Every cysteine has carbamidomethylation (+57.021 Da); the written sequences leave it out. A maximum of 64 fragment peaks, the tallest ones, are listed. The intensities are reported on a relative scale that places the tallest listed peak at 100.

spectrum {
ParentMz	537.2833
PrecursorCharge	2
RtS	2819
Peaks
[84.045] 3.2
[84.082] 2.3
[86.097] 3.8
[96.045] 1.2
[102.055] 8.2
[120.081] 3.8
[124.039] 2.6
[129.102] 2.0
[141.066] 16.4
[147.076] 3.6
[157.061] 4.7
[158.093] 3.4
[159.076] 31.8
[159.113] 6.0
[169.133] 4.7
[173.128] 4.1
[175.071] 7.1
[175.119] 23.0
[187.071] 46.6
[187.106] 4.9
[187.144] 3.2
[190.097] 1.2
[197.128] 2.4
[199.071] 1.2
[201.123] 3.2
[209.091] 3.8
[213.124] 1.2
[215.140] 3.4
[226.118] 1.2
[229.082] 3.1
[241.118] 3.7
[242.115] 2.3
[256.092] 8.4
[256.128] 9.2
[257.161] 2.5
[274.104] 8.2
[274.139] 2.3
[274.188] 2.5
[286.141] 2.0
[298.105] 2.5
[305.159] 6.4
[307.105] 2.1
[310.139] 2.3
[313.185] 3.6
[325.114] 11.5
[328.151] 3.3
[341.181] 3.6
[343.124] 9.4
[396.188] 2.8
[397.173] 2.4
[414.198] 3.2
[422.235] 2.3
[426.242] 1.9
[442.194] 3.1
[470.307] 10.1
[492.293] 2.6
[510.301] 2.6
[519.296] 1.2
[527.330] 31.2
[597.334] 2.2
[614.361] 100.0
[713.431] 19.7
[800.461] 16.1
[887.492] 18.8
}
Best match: GESSVSGPVVR (0.99)
Mods: none | Elemental formula: C44H76N14O17 | Mass error: +0.7 ppm | Cleavages seen: 8 of 10 | Neutral mass: 1072.552 Da
Ion assignments: 614.361 y6 | 187.071 b2 | 159.076 a2 | 527.330 y5 | 175.119 y1 | 713.431 y7 | 887.492 y9 | 800.461 y8 | 470.307 y4 | 343.124 b4-H2O | 256.128 int(SSV-H2O) | 256.092 b3-H2O | 102.055 imm(E) | 274.104 b3 | 175.071 int(SS) | 159.113 int(SV-CO) | 187.106 int(SV) | 169.133 int(PV-CO) | 157.061 int(SS-H2O) | 341.181 int(VSGP) | 147.076 int(SS-CO) | 158.093 y1-NH3 | 84.045 imm(E-H2O) | 442.194 b5-H2O | 510.301 y5-NH3 | 274.188 y2 | 257.161 y2-NH3 | 197.128 int(PV) | 274.139 int(SSV) | 242.115 int(SGP) | 597.334 y6-NH3

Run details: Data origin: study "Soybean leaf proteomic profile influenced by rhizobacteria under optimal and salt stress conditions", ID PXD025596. Taxonomy: Glycine max. Sample details: material: leaf; setting: growth chamber, vermiculite; time: 28 days after planting. The protease here was trypsin. Which instrument? Q Exactive HF.